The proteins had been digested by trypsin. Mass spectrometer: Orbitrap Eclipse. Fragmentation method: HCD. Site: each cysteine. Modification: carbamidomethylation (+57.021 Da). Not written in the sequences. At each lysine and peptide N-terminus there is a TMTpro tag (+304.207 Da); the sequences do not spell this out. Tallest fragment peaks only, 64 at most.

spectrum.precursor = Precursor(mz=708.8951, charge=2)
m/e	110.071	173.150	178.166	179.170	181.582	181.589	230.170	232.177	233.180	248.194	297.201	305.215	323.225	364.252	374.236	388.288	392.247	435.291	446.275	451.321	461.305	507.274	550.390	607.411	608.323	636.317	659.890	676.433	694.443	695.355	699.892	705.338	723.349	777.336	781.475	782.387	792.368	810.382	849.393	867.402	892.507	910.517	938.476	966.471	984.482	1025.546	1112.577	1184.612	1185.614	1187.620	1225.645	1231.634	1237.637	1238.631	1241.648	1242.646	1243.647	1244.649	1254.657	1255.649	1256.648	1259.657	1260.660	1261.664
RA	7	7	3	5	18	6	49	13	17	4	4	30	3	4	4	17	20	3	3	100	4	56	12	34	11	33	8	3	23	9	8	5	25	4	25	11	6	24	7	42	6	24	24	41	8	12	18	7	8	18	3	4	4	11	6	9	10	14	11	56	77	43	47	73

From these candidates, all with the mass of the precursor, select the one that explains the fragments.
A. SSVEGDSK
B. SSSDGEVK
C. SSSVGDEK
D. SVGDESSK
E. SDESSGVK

E
Totals of matched b and y ions: 4 for A, 6 for B, 4 for C, 4 for D and 14 for E.

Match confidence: 99%
Peak assignments:
mz,ion
305.215,cleaved tag
364.252,a1
392.247,b1
451.321,y1
507.274,b2
550.390,y2
607.411,y3
608.323,a3
636.317,b3
676.433,y4-H2O
694.443,y4
695.355,a4
699.892,p-H2O(2+)
705.338,b4-H2O
723.349,b4
781.475,y5
782.387,a5
792.368,b5-H2O
810.382,b5
849.393,b6-H2O
867.402,b6
892.507,y6-H2O
910.517,y6
938.476,a7
966.471,b7
1025.546,y7